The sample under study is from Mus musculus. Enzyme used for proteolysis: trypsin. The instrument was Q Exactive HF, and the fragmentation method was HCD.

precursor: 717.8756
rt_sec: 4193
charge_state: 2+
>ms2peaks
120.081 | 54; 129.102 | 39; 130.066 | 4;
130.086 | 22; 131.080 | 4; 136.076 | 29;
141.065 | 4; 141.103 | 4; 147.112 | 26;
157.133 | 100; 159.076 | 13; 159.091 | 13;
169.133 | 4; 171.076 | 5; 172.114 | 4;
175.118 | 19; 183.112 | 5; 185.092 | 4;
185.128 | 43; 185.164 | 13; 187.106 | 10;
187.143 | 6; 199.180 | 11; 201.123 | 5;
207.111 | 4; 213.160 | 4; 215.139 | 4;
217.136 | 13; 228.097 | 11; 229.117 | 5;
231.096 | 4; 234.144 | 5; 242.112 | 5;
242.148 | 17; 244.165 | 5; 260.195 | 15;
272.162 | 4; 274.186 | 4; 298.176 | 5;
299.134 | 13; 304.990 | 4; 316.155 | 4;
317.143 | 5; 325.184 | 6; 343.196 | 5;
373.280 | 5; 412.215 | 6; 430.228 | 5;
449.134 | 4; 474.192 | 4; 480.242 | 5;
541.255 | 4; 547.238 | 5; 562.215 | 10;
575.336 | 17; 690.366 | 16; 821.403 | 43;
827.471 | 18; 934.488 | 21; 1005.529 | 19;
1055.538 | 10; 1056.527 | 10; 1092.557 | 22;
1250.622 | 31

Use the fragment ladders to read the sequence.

The 2+ precursor ion, m/z 717.8756, has neutral mass 1433.737 Da.

In the y series, reading runs from the C-terminus and begins at water plus a proton (19.018):
y1 147.112: +128.094 = K
y2 260.195: +113.083 = L/I
y3 373.280: +113.085 = L/I
y5 575.336: +202.056 = tentatively D + S, order unknown
y6 690.366: +115.030 = D
y7 821.403: +131.037 = M
y8 934.488: +113.085 = L/I
y9 1005.529: +71.041 = A
y10 1092.557: +87.028 = S
y12 1250.622: +158.065 = tentatively A + S, or G + T, order unknown
Gap from the last y ion to MH+: 184.12 = tentatively A + L/I, order unknown

b ions, from the N-terminus, starting at a proton (1.007):
b2 185.128: +184.121 = tentatively A + L/I, order unknown
b3 242.148: +57.020 = G
b4 343.196: +101.048 = T
b5 430.228: +87.032 = S

Together the steps give [184.121 Da]GTSALMD[202.056 Da]LLK, with each open stretch written as its mass. L = Leu or Ile.

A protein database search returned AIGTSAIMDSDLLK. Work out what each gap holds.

The gap of 184.121 is AI, calculated 184.121.
The gap of 202.056 is SD, calculated 202.059.
Peptide mass: 1433.744 Da (calculated).

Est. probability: 0.99
Peak labels: 157.133 -> a2, 185.128 -> b2, 821.403 -> y7, 129.102 -> y1-H2O, 1250.622 -> y12, 147.112 -> y1, 130.086 -> y1-NH3, 1092.557 -> y10, 934.488 -> y8, 1005.529 -> y9, 242.148 -> b3, 575.336 -> y5, 690.366 -> y6, 260.195 -> y2, 159.076 -> int(GT), 412.215 -> b5-H2O, 325.184 -> b4-H2O, 317.143 -> int(GTSA), 430.228 -> b5, 201.123 -> int(DL-CO), 229.117 -> int(DL), 373.280 -> y3, 343.196 -> b4, 449.134 -> int(MDSD), 141.065 -> int(GT-H2O), 272.162 -> int(IGT), 131.080 -> int(GT-CO)